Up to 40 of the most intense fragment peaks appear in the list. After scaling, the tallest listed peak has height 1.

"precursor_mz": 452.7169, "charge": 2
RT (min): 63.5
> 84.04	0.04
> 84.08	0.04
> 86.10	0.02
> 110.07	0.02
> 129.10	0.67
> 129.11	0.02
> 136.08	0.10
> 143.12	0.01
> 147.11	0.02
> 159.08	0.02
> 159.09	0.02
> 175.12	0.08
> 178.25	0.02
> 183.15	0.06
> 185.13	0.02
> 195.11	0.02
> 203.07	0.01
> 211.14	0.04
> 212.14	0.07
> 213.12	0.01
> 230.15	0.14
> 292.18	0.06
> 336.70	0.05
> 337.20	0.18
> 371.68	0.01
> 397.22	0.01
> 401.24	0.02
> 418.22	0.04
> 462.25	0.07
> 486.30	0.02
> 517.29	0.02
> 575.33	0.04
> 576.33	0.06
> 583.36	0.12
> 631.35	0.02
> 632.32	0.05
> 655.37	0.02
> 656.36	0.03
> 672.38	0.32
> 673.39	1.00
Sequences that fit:
#1 SGQDVWGR, probability 0.90
PTMs: none | Molecular formula: C38H57N13O13 | Calculated monoisotopic mass: 903.4199 Da | Precursor mass error: -0.7 ppm | Cleavages seen: 4 of 7 | Observed mass: 903.419 Da | Order not fixed by the main ion series: S1-Q3, W6-G7
Peak annotations:
84.04  immonium Q-NH3
129.11  immonium R
159.09  immonium W
175.12  y1
371.68  y6-H2O++
418.22  y3
517.29  y4
632.32  y5

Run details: Experimental condition: organism: Saccharomyces cerevisiae. Proteins were digested with trypsin. Fragmentation method: HCD.